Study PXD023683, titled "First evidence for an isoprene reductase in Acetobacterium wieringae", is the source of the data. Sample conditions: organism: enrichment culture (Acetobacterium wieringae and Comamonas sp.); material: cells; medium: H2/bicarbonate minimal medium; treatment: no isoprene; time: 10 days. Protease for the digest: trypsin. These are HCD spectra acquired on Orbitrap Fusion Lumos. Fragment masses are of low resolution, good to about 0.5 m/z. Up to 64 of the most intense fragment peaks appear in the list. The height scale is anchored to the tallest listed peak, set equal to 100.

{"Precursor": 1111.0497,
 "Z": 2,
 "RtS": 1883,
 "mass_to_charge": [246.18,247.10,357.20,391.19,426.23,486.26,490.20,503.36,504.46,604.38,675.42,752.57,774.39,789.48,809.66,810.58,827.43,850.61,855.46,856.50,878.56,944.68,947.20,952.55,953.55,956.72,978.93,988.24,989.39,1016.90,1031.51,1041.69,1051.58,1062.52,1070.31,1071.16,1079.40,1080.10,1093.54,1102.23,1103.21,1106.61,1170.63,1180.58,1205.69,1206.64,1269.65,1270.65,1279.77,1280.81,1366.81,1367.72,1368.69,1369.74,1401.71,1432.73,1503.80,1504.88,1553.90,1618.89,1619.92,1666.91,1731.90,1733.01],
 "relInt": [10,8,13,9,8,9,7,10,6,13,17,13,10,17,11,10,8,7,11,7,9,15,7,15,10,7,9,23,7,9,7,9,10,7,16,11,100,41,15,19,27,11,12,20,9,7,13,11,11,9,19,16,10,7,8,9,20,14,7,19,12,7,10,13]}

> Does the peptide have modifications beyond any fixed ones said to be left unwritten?
Yes, namely oxidation on M2.

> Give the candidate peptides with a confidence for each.
VM(+15.99)SGVLDHSVEVYNATQEVK
Match probability: 0.90

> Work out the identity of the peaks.
- y2, 246.18
- y4, 503.36
- y5, 604.38
- y6, 675.42
- y7, 789.48
- y8, 952.55
- y9, 1051.58
- y10, 1180.58
- y11, 1279.77
- y12, 1366.81
- y13, 1503.80
- y13++, 752.57
- y14, 1618.89
- y15, 1731.90
- y17++, 944.68
- y18++, 988.24
- b4, 391.19
- b5, 490.20
- b8, 855.46
- b10, 1041.69
- b11, 1170.63
- b12, 1269.65
- b13, 1432.73
- y3-H2O, 357.20
- y4-NH3, 486.26
- a8, 827.43
- precursor-H2O++, 1102.23
- b8 M+1, 856.50
- y8 M+1, 953.55
- b12 M+1, 1270.65
- y11 M+1, 1280.81
- y12 M+1, 1367.72
- y13 M+1, 1504.88
- y14 M+1, 1619.92
- y15 M+1, 1733.01